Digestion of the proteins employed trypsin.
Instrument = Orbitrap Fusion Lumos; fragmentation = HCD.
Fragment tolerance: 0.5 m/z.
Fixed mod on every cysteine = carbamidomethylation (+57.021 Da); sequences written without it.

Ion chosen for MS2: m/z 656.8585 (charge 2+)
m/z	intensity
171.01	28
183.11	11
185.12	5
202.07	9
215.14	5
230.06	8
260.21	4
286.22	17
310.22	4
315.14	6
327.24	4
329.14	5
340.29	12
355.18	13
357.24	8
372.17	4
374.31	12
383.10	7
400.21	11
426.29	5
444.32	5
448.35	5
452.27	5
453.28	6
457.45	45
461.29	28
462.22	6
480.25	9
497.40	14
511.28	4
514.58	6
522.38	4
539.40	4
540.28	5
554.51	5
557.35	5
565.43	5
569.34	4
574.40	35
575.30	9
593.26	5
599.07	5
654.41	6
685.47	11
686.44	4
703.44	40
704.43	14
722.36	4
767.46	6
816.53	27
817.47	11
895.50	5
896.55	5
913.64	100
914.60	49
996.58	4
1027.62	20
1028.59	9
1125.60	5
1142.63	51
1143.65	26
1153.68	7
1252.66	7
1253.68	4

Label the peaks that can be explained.
  913.64 y8
  1142.63 y10
  914.60 y8 isotope
  457.45 y8^2
  703.44 y6
  574.40 y5
  461.29 y4
  171.01 b2
  816.53 y7
  1143.65 y10 isotope
  1027.62 y9
  286.22 b3
  497.40 b5
  704.43 y6 isotope
  374.31 y3
  817.47 y7 isotope
  685.47 y6-H2O
  400.21 b4
  575.30 y5 isotope
  1028.59 y9 isotope
  480.25 b5-NH3
  357.24 y3-NH3
  383.10 b4-NH3
  514.58 y9^2
  462.22 y4 isotope
  444.32 y4-NH3
  896.55 y8-NH3
  557.35 y5-NH3
  593.26 b6-NH3
  1125.60 y10-NH3
  895.50 y8-H2O
  260.21 y2
  372.17 a4
  722.36 b7-NH3

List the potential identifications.
AVDNPLELSNLK (almost certain)

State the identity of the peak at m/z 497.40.
The peak at m/z 497.40 comes from b5, that is, the first 5 residues (AVDNP), charge 1+.

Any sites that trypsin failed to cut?
It has none.

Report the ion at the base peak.
Peak m/z 913.64 -> y8: the last 8 residues (PLELSNLK), charge 1+.

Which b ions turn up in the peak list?
b2, b3, b4 and b5.